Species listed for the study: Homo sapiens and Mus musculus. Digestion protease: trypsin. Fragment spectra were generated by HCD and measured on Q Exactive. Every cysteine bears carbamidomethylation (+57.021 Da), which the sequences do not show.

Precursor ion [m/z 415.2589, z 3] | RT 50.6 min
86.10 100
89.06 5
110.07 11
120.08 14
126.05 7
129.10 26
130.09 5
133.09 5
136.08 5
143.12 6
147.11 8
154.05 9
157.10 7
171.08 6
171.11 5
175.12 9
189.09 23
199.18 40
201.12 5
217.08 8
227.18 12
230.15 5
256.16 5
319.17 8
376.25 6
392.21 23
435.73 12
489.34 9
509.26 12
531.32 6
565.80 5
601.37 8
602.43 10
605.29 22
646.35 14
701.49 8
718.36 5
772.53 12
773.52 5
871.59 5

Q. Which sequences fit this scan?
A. SEGVVAVLLTKK - 99%

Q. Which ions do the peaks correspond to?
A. 147.11 y1, 376.25 y3, 489.34 y4, 602.43 y5, 701.49 y6, 772.53 y7, 871.59 y8, 217.08 b2, 129.10 y1-H2O, 130.09 y1-NH3, 189.09 a2, 256.16 int. GVV, 86.10 immonium L/I

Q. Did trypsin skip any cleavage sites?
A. 1: after K11.